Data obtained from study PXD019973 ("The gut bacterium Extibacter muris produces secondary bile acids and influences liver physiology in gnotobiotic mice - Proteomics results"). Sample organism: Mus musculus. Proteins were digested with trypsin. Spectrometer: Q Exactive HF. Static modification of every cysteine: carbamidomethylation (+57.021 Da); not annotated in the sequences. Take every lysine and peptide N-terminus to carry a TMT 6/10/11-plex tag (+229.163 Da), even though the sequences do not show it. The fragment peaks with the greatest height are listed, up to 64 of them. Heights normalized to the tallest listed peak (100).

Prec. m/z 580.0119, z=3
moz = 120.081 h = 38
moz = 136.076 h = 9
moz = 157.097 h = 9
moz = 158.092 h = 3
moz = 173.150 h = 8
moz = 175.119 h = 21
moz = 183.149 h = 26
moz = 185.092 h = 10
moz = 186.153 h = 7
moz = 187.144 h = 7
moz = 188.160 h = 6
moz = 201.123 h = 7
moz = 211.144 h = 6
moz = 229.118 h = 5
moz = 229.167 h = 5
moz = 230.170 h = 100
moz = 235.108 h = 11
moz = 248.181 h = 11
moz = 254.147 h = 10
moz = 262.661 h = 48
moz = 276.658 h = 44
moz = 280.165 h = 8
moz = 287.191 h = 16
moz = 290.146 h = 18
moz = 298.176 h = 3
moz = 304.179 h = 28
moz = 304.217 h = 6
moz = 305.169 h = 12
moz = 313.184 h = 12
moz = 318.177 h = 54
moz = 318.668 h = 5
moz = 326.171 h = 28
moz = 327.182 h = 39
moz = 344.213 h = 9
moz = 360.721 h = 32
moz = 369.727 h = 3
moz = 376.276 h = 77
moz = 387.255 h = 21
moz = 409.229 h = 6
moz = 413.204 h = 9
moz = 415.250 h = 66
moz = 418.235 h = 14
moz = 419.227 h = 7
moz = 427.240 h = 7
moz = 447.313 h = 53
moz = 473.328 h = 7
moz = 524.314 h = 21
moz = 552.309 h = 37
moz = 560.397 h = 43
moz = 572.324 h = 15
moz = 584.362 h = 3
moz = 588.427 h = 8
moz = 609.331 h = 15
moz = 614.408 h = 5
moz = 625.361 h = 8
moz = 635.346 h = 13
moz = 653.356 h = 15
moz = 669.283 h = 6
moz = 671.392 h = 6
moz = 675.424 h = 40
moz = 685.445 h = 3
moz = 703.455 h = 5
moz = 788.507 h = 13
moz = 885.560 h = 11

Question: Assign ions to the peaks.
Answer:
ion	m/z
SP-CO internal	157.097
PL-CO internal	183.149
SP internal	185.092
IS internal	201.123
PL internal	211.144
LD internal	229.118
whole tag	230.170
b3(2+)	276.658
ISP-H2O internal	280.165
b1	287.191
ISP internal	298.176
b4-H2O(2+)	318.177
b4-NH3(2+)	318.668
PLD internal	326.171
b4(2+)	327.182
y1	376.276
a2	387.255
SPLD internal	413.204
b2	415.250
b6-H2O(2+)	418.235
b6(2+)	427.240
y2	447.313
a3	524.314
b3	552.309
y3	560.397
a4	625.361
b4-H2O	635.346
b4	653.356
y4	675.424
y5	788.507
y6	885.560

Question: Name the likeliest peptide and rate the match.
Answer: GQHTISPLDLAK, secure

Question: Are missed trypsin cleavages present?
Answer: Count: 0.